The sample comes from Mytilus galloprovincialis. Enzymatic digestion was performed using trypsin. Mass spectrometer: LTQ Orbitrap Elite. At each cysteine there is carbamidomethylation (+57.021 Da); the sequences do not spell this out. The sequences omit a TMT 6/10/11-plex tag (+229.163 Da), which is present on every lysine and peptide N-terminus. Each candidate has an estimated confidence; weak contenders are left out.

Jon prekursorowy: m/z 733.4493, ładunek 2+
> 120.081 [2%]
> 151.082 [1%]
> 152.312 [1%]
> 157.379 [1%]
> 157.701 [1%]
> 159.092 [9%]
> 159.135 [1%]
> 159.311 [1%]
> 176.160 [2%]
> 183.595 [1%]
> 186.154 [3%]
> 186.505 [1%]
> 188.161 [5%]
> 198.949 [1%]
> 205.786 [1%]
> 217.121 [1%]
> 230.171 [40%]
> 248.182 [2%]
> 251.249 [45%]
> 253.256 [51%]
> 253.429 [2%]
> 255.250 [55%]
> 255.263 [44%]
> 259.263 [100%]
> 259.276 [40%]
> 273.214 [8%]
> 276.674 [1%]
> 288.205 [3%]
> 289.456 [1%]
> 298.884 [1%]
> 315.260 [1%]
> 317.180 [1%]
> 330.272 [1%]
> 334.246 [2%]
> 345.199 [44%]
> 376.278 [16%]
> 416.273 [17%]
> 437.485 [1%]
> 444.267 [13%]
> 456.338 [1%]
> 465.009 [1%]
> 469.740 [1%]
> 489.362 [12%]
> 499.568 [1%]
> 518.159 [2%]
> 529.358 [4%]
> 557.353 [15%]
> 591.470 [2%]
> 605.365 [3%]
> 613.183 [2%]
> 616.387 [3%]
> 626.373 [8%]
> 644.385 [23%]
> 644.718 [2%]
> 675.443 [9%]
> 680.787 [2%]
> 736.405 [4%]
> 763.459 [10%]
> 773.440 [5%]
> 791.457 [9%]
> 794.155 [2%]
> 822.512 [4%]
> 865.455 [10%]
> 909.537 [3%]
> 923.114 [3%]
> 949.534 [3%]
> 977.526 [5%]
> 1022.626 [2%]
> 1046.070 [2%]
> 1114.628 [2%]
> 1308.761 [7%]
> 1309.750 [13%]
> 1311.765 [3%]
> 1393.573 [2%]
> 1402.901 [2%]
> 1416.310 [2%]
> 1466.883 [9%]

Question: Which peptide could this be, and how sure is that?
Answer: DVLSFWLK
How sure: 99%

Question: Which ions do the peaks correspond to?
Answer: 120.081 is imm. F; 159.092 is imm. W; 230.171 is tag ion; 345.199 is b1; 376.278 is y1; 416.273 is a2; 444.267 is b2; 489.362 is y2; 529.358 is a3; 557.353 is b3; 616.387 is a4; 626.373 is b4-H2O; 644.385 is b4; 675.443 is y3; 763.459 is a5; 773.440 is b5-H2O; 791.457 is b5; 822.512 is y4; 909.537 is y5; 949.534 is a6; 977.526 is b6; 1022.626 is y6

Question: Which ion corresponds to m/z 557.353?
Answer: The ion b3 accounts for m/z 557.353: the first 3 residues (DVL), charge 1+.

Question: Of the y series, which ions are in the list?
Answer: y1, y2, y3, y4, y5 and y6.

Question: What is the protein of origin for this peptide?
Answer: Solute carrier family 3 (Neutral and basic amino acid transporter), member 1 (MGAL_10B091771, A0A8B6HKA7), residues 301 to 308.

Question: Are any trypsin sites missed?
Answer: There are none.